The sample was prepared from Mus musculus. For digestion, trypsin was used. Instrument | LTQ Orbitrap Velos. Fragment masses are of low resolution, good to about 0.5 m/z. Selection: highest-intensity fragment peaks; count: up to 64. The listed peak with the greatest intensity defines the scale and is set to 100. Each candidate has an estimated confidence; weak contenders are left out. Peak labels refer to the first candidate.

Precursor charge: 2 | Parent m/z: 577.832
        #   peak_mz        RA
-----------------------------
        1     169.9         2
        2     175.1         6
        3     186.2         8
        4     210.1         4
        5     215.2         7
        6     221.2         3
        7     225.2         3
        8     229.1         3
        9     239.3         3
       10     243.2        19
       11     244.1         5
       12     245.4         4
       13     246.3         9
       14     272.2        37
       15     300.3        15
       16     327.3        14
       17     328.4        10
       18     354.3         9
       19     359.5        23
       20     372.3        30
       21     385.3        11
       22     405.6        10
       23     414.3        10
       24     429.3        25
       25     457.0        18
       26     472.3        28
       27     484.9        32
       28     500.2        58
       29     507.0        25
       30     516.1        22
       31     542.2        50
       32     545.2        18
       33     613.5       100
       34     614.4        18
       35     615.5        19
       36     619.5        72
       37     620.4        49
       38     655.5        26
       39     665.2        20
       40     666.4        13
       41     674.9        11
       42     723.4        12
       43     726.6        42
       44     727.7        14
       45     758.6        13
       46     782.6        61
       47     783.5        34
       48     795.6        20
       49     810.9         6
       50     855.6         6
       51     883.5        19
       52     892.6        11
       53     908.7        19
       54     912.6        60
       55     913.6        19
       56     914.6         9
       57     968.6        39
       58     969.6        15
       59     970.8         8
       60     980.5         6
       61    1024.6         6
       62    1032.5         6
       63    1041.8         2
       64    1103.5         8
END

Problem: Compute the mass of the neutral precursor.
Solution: 1153.649 Da = 2 × (m/z − 1.00728).

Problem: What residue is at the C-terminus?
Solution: Arginine, written R.

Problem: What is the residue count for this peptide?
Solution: Residues: 9.

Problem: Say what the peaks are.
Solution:
175.1 y1 +R
272.2 y2 +P
385.3 y3 +I
500.2 y4 +D
613.5 y5 +I
726.6 y6 +L
912.6 y7 +W
457.0 y7^2
1041.8 y8 +E
243.2 b2 +LE
429.3 b3 +W
655.5 b5 +LI
883.5 b7 +DI
980.5 b8 +P
1024.6 y8-NH3
225.2 b2-H2O
215.2 a2
855.6 a7
614.4 y5 iso1
727.7 y6 iso1
913.6 y7 iso1

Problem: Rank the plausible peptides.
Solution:
* LEWLIDIPR - confident

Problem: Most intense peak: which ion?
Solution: Ion y5 is the peak at m/z 613.5: the last 5 residues (IDIPR), charge 1+.

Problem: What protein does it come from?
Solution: Cation channel sperm-associated auxiliary subunit beta (Catsperb, A2RTF1), residues 108 to 116.

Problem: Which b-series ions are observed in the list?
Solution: b2, b3, b5, b7 and b8.

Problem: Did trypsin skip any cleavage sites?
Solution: None present.